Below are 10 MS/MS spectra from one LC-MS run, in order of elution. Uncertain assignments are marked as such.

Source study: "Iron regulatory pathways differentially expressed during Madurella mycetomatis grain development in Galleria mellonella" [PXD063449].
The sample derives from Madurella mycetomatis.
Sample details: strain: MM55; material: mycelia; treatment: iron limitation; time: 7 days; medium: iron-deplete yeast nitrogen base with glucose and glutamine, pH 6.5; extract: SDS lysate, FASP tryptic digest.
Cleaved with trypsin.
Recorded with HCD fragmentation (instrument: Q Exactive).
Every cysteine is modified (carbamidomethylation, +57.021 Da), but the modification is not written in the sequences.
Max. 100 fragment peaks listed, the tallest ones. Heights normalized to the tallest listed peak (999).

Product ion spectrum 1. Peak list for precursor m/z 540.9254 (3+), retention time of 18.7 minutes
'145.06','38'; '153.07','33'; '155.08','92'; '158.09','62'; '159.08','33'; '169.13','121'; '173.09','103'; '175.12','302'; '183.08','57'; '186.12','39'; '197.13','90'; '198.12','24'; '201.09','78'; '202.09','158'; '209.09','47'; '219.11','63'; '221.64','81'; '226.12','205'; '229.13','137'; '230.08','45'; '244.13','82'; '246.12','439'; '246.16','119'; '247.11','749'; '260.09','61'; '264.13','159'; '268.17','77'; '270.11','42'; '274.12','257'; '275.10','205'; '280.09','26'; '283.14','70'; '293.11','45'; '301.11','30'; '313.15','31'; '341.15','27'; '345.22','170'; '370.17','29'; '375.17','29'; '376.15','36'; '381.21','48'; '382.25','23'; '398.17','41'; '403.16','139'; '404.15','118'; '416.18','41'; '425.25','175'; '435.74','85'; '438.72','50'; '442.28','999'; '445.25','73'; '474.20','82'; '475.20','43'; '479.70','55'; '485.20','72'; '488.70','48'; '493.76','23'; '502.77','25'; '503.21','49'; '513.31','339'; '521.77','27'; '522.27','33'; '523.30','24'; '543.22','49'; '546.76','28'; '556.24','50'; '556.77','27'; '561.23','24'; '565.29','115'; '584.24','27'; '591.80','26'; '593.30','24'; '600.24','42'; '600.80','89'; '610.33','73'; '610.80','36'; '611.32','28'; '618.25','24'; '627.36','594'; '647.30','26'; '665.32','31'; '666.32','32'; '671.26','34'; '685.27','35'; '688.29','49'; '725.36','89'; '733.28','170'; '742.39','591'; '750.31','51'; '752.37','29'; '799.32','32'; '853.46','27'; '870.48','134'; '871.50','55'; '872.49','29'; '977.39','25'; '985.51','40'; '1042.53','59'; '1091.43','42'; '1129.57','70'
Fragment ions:
145.06	int SG
158.09	y1-NH3
159.08	int AS
169.13	int PV-CO
173.09	int EA-CO
175.12	y1
183.08	int EA-H2O
197.13	int PV
201.09	int EA
221.64	y4^2+
229.13	y2-NH3
230.08	int DN
244.13	int DK
246.16	y2
260.09	int SGD
264.13	a2
268.17	int APV
274.12	b2-H2O
275.10	b2-NH3
283.14	int NAP
293.11	int YE
301.11	int DNA
345.22	y3
398.17	int DNAP
403.16	b3-H2O
404.15	b3-NH3
416.18	int GDKD
425.25	y4-NH3
435.74	y8^2+
442.28	y4
474.20	b4-H2O
488.70	b9-H2O^2+
513.31	y5
521.77	y10^2+
522.27	y10^2+ iso1
556.77	y11-NH3^2+
561.23	b5-H2O
565.29	y11^2+
591.80	y12-H2O^2+
600.80	y12^2+
610.33	y6-NH3
618.25	b6-H2O
627.36	y6
725.36	y7-NH3
733.28	b7-H2O
742.39	y7
853.46	y8-NH3
870.48	y8
977.39	b9-NH3
985.51	y9
1042.53	y10
1091.43	b10-NH3
Peptide call: QYEASGDKDNAPVAR 99%
PTMs: none
Error: +0.3 ppm
Matched intensity: 67%
Cleavages seen: 12 of 14
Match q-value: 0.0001
Measured neutral mass: 1619.754 Da

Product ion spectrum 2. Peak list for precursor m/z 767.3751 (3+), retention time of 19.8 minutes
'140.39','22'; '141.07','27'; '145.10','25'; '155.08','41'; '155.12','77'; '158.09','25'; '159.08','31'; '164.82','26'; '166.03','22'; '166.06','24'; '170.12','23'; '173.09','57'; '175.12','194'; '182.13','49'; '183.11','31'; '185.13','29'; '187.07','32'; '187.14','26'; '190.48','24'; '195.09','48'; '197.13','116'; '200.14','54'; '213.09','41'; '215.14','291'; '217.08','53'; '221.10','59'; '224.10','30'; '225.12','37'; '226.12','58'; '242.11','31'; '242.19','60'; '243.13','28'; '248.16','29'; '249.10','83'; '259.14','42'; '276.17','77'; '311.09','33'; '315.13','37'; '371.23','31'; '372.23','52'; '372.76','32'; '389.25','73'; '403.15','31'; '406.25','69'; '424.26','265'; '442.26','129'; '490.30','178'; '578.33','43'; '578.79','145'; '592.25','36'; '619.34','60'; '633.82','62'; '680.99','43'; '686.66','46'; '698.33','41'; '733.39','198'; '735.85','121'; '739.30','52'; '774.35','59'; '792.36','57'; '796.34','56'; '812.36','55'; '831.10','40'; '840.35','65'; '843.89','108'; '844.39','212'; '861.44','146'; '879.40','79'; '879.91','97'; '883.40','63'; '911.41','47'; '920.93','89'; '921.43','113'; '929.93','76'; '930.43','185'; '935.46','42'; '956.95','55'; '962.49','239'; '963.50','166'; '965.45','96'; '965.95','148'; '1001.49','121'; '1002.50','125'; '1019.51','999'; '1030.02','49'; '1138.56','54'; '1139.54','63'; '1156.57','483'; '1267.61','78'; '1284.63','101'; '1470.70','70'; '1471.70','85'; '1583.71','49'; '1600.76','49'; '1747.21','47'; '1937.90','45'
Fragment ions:
141.07	int AS-H2O
145.10	int AT-CO
155.08	int AT-H2O
158.09	y1-NH3
159.08	int AS
173.09	int AT
175.12	y1
187.07	int EG
195.09	int HG
200.14	int KA
215.14	a2
217.08	int SE
225.12	b2-H2O
242.19	int LK
243.13	b2
259.14	y2-NH3
276.17	y2
315.13	int GEQ
371.23	b3
372.23	y3-NH3
389.25	y3
403.15	int SEGE
424.26	b4-H2O
442.26	b4
490.30	y4
578.79	y10^2+
619.34	y5
633.82	y11-H2O^2+
698.33	y12-H2O^2+
733.39	y6
735.85	y13^2+
843.89	y15^2+
844.39	y15^2+ iso1
861.44	y7
879.40	y16^2+
920.93	y17-H2O^2+
921.43	y17-NH3^2+
929.93	y17^2+
962.49	y8
965.45	y18^2+
965.95	y18^2+ iso1
1001.49	y9-H2O
1002.50	y9-NH3
1019.51	y9
1138.56	y10-H2O
1139.54	y10-NH3
1156.57	y10
1267.61	y11-NH3
1284.63	y11
1470.70	y13
1471.70	y13 iso1
Peptide call: ELKATASEGEQHGTQNETLTR 99%
PTMs: none
Error: -0.2 ppm
Matched intensity: 72%
Cleavages seen: 17 of 20
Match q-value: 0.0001
Measured neutral mass: 2299.103 Da

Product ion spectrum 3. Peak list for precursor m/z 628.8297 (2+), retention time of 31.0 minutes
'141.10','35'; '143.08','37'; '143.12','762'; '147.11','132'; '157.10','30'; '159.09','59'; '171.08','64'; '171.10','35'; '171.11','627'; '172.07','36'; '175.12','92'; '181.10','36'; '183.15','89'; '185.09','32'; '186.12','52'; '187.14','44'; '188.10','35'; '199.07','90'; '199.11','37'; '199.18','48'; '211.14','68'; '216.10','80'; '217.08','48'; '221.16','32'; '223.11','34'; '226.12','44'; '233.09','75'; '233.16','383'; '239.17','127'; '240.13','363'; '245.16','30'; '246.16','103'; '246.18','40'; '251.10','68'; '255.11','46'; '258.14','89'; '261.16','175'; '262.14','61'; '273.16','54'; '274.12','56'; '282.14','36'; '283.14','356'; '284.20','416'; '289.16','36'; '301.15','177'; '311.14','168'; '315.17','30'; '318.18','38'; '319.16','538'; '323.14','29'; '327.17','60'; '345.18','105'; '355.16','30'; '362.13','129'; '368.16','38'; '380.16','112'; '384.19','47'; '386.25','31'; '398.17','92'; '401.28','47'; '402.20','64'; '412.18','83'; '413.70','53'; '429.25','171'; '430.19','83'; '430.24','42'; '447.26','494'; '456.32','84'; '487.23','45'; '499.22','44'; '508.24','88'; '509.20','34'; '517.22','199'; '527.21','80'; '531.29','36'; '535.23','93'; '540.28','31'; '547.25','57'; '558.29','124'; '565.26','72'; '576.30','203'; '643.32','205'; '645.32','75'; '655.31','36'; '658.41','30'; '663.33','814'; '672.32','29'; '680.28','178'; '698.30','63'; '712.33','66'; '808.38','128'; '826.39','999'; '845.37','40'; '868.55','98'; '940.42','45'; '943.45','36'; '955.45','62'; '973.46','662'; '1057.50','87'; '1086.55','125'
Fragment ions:
143.12	a2
147.11	y1
171.11	b2
186.12	int KG
199.07	int SE-H2O
217.08	int SE
223.11	int YS-CO
233.09	int YS-H2O
233.16	int LF-CO
240.13	int EK-H2O
251.10	int YS
258.14	int EK
261.16	int LF
262.14	y2
283.14	int FY-CO
284.20	b3
301.15	y3-H2O
311.14	int FY
315.17	int EKG
319.16	y3
327.17	int SEK-H2O
345.18	int SEK
398.17	int FYS
402.20	int SEKG
413.70	y7^2+
429.25	y4-H2O
430.19	int EKGD
447.26	y4
487.23	y8^2+
508.24	int YSEK
527.21	int FYSE
558.29	y5-H2O
576.30	y5
645.32	y6-H2O
663.33	y6
808.38	y7-H2O
826.39	y7
955.45	y8-H2O
973.46	y8
1086.55	y9
Peptide call: GLLFYSEKGDK 99%
PTMs: none
Error: -0.0 ppm
Matched intensity: 72%
Cleavages seen: 9 of 10
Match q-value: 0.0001
Measured neutral mass: 1255.645 Da

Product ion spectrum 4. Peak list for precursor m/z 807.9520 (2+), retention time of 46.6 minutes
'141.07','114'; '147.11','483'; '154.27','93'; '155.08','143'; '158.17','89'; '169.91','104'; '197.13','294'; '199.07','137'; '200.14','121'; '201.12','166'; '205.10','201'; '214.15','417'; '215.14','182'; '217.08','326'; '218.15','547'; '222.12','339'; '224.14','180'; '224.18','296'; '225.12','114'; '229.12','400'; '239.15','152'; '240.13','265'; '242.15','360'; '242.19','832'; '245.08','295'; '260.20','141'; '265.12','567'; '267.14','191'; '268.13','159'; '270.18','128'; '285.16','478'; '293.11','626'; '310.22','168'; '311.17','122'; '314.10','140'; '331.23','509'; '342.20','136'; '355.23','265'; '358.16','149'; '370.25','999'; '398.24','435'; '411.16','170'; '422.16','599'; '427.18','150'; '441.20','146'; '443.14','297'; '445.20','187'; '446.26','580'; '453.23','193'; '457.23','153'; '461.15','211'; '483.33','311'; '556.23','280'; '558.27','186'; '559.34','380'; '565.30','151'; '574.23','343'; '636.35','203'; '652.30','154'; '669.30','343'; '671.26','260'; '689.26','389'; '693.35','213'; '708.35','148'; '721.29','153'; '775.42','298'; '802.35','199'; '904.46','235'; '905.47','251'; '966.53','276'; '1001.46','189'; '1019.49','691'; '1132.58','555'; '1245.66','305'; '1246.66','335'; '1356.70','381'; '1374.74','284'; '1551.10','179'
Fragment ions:
147.11	y1
200.14	y2-H2O
201.12	y2-NH3
218.15	y2
224.18	b2-H2O
242.19	b2
331.23	y3
342.20	int LID
355.23	int QLI
358.16	int IDE
370.25	b3
446.26	y4
461.15	int DESE
483.33	b4
559.34	y5
775.42	y7
904.46	y8
1019.49	y9
1132.58	y10
1245.66	y11
1246.66	y11 iso1
1356.70	y12-NH3
Peptide call: LKQLIDESELDLAK 99%
PTMs: none
Error: +1.1 ppm
Matched intensity: 40%
Cleavages seen: 11 of 13
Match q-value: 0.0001
Measured neutral mass: 1613.889 Da

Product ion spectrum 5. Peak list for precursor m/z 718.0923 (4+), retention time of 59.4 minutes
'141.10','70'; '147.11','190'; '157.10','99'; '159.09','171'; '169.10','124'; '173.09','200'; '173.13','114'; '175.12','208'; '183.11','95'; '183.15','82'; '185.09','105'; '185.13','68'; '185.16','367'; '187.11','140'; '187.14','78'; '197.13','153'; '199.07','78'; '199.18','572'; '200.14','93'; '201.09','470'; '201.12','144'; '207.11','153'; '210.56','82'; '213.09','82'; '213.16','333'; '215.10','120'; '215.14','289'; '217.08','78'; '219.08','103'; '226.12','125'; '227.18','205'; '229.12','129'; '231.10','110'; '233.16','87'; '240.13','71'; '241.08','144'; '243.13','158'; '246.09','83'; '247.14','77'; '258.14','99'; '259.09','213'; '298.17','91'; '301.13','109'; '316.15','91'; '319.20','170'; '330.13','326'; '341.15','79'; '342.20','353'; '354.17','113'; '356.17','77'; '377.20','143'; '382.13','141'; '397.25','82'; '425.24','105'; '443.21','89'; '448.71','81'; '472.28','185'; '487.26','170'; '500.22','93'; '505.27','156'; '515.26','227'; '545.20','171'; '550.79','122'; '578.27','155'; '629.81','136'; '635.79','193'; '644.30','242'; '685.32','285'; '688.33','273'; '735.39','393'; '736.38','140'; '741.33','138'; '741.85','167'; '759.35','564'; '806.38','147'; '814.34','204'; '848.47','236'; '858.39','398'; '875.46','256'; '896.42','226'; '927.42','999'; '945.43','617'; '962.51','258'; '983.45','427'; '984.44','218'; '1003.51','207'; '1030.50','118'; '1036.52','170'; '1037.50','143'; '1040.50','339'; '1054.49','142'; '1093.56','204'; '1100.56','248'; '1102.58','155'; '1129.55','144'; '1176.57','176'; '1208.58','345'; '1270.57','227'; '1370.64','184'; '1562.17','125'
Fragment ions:
147.11	y1
187.14	a2
197.13	b2-H2O
215.14	b2
258.14	y2-H2O
316.15	int VDT
330.13	int AEE
377.20	y3
382.13	int HED
443.21	int IAEE
448.71	y8^2+
487.26	a4
515.26	b4
545.20	int YHED
578.27	y11^2+
629.81	b11^2+
635.79	y12^2+
644.30	b5
685.32	y13^2+
688.33	y6
741.33	b6-H2O
741.85	y14^2+
806.38	y15^2+
858.39	b7
896.42	y8
927.42	b8-H2O
945.43	b8
983.45	y9
1040.50	b9-H2O
1054.49	y10
1129.55	b10
1270.57	y12
Peptide call: LTYHEDVSIAEEIVDTASHASSHTEK 99%
PTMs: none
Error: -0.4 ppm
Matched intensity: 39%
Cleavages seen: 17 of 25
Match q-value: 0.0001
Measured neutral mass: 2868.340 Da
Probably co-isolated: LLDMNLDTSLTAK (2+, m/z 717.88): b2 227.18, y3 319.20, b3 342.20, y8 848.47, y9 962.51, y10 1093.56, y11 1208.58

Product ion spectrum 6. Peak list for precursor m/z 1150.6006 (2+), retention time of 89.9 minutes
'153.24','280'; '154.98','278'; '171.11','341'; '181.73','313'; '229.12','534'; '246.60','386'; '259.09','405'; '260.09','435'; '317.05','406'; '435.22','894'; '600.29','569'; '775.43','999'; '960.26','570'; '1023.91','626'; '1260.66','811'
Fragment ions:
171.11	b2
260.09	int SGD
435.22	y4
775.43	y7
1260.66	y12
Peptide call: GLVEENGEVISGDLLNLINSSK 60% / another sequence or form 40%
Measured neutral mass: 2299.187 Da

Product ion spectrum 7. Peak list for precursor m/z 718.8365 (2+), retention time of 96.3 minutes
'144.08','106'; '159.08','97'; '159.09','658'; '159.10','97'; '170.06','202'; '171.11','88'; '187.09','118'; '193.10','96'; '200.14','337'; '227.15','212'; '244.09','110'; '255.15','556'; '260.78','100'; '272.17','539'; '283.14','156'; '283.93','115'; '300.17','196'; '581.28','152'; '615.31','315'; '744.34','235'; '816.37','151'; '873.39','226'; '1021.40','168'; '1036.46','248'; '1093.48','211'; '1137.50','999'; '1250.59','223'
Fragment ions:
159.09	imm(W)
272.17	a2
300.17	b2
816.37	y7-CH4SO
1137.50	y9
1250.59	y10
Peptide call: WLKEEQEAM(ox)EK 60% / another sequence or form 40%
Measured neutral mass: 1435.658 Da

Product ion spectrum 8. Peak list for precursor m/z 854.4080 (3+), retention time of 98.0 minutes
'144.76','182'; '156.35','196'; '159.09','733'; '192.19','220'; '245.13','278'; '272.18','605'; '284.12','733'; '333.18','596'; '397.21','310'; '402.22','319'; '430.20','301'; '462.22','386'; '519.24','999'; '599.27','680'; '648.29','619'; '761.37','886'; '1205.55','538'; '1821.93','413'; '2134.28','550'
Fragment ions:
159.09	imm(W)
245.13	int PF
272.18	a2
284.12	int PAD
333.18	y3
397.21	int PADI
462.22	y4
519.24	y5
599.27	int PADISD
648.29	y6
761.37	y7
1205.55	y11
Peptide call: WLTPADISDPFLNSGWLEGEGEK 90%
PTMs: none
Error: -3.9 ppm
Matched intensity: 77%
Cleavages seen: 6 of 22
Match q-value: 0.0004
Measured neutral mass: 2560.202 Da

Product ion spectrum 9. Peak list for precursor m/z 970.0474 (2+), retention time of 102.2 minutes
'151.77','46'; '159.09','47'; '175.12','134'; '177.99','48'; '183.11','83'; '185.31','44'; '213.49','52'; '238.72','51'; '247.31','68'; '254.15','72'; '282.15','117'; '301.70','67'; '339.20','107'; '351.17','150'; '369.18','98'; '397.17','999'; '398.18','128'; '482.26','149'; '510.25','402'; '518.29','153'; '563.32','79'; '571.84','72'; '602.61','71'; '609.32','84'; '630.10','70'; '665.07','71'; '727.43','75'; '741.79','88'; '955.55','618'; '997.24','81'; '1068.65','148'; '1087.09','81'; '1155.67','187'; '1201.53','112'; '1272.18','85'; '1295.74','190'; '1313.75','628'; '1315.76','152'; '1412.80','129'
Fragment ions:
175.12	y1
282.15	b3-NH3
339.20	int LPQ
397.17	b4-NH3
510.25	b5-NH3
518.29	y4
609.32	b6-NH3
955.55	y8
1068.65	y9
1155.67	y10
1295.74	y12-H2O
1313.75	y12
1412.80	y13
Peptide call: QVADLVGTSLPQLVTLER 90%
PTMs: none
Error: +0.9 ppm
Matched intensity: 65%
Cleavages seen: 7 of 17
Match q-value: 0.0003
Measured neutral mass: 1938.080 Da

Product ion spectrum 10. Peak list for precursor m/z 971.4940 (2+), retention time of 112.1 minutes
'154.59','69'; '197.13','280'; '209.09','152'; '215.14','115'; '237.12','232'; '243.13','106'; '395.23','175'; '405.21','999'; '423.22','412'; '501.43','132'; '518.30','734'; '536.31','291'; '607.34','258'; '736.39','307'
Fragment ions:
197.13	int LT-H2O
209.09	b2
215.14	int LT
237.12	y2
243.13	int EI
395.23	a4
405.21	b4-H2O
423.22	b4
518.30	b5-H2O
536.31	b5
607.34	b6
736.39	b7
Peptide call: (pyro)-QPLTLAEIEAVETGGAAAFA 90%
PTMs: cyclisation to pyroglutamate on the N-terminus
Error: +0.2 ppm
Matched intensity: 95%
Cleavages seen: 6 of 19
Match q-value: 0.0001
Measured neutral mass: 1940.973 Da